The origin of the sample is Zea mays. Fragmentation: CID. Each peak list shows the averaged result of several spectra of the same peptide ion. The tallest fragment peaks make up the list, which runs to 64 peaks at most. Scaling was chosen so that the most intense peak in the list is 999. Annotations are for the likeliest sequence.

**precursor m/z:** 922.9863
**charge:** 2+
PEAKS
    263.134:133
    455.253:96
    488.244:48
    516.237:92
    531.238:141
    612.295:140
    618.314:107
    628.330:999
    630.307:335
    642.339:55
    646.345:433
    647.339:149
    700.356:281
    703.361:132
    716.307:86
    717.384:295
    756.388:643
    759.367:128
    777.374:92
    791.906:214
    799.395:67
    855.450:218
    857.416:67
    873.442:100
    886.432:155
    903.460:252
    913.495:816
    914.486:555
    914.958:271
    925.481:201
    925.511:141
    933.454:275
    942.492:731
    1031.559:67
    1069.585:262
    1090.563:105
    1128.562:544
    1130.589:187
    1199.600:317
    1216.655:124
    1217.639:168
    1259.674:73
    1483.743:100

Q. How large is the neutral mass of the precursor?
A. Computed: 1843.958 Da. Method: (m/z − 1.00728) × 2.

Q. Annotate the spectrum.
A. 628.33 -> y5; 756.39 -> y6; 855.45 -> y7; 942.49 -> y8; 1128.56 -> y9; 1199.60 -> y10; 1483.74 -> y13; 791.91 -> y14^2+; 873.44 -> y15^2+; 263.13 -> b2; 646.35 -> b6; 717.38 -> b7; 903.46 -> b8; 516.24 -> b5-17; 700.36 -> b7-17; 886.43 -> b8-17; 647.34 -> b6 M+1

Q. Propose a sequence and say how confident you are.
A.
#1 VYVGNLAWSVQPQDLR (99%)

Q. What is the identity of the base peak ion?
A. The peak at m/z 628.330 belongs to y5, i.e. the last 5 residues (PQDLR), charge 1+.

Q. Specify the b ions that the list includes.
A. b2, b6, b7 and b8.